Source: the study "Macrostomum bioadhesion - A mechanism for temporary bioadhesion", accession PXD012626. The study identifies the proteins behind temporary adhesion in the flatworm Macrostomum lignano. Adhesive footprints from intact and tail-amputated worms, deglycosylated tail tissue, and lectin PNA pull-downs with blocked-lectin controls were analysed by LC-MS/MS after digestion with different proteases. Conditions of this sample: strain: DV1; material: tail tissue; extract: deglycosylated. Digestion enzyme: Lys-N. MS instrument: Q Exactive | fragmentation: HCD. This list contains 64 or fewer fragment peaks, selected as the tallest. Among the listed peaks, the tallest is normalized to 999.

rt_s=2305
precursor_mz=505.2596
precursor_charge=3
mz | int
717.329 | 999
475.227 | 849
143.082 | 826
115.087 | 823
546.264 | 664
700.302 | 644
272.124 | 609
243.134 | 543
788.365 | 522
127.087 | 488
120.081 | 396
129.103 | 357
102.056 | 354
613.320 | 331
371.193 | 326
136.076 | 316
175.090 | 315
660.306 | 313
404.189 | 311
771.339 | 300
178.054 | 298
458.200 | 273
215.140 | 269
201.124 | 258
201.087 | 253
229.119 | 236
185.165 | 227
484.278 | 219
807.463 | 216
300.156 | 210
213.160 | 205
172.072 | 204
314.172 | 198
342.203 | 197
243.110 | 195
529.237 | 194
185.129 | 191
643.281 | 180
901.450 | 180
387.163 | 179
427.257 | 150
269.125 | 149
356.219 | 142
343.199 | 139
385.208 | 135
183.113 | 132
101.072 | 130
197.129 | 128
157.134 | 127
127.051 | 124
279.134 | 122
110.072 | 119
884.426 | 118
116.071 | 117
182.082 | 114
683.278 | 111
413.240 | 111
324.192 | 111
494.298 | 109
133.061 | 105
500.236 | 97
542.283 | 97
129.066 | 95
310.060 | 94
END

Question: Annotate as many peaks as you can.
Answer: 133.061 [y1+ +N] | 404.189 [y3+ +RD] | 475.227 [y4+ +A] | 546.264 [y5+ +A] | 660.306 [y6+ +N] | 717.329 [y7+ +G] | 788.365 [y8+ +A] | 901.450 [y9+ +L] | 143.082 [b2+ +AA] | 272.124 [b3+ +E] | 371.193 [b4+ +V] | 484.278 [b5+ +L] | 613.320 [b6+ +E] | 387.163 [y3-NH3+] | 458.200 [y4-NH3+] | 529.237 [y5-NH3+] | 643.281 [y6-NH3+] | 700.302 [y7-NH3+] | 771.339 [y8-NH3+] | 884.426 [y9-NH3+] | 115.087 [a2+] | 343.199 [a4+] | 101.072 [int AG-CO] | 129.066 [int AG] | 157.134 [int LA-CO] | 172.072 [int GN] | 185.129 [int LA] | 185.165 [int VL-CO] | 201.087 [int AE] | 201.124 [int EV-CO] | 213.160 [int VL] | 215.140 [int LE-CO] | 229.119 [int EV] | 243.110 [int AGN] | 243.134 [int LE] | 300.156 [int AEV] | 314.172 [int ELA] | 324.192 [int EVL-H2O] | 342.203 [int EVL] | 356.219 [int LEL] | 413.240 [int AEVL] | 427.257 [int LELA] | 102.056 [imm. E]

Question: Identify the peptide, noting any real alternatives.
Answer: AAEVLELAGNAARDN
Confidence: very high
Alternatives: none found